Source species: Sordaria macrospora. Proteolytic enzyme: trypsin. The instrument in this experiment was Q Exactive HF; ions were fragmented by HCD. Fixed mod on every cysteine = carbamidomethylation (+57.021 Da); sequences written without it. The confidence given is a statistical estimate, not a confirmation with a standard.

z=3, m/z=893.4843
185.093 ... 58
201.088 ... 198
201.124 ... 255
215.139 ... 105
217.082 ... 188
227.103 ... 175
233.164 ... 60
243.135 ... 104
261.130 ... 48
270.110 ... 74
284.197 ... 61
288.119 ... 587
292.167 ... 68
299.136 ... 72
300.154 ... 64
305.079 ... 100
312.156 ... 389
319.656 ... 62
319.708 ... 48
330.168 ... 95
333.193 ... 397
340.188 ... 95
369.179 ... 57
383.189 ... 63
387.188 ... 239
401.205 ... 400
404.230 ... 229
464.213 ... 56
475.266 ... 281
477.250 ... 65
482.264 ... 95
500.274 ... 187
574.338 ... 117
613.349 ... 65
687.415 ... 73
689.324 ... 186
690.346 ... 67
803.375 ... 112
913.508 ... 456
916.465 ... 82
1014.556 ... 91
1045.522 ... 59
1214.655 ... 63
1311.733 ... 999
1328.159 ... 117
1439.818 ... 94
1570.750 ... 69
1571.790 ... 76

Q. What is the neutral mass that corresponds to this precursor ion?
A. 2677.431 Da; that is (m/z − 1.00728) times 3.

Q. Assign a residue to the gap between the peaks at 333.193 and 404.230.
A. The spacing of 71.037 matches alanine (A), whose residue mass is 71.037.

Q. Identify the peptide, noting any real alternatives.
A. LSEAVLFSQTYKPSLTPELVAAWK (0.99)

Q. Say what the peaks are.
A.
1311.733: y12
288.119: int(SEA)
913.508: y8
401.205: b4
333.193: y2
312.156: b3-H2O
475.266: y4
201.124: b2
387.188: int(SEAV)
404.230: y3
201.088: int(EA)
217.082: int(SE)
500.274: b5
227.103: int(PE)
574.338: y5
215.139: int(LT)
243.135: int(EL)
482.264: b5-H2O
340.188: int(PEL)
330.168: b3
1439.818: y13
1014.556: y9
270.110: int(SEA-H2O)
687.415: y6
292.167: int(YK)
613.349: b6
300.154: int(EAV)
383.189: b4-H2O
1214.655: y11
284.197: int(AVL)
185.093: int(PS)
464.213: int(FSQT)

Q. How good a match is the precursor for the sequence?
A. Theoretical m/z 893.4862; mass error -2.1 ppm.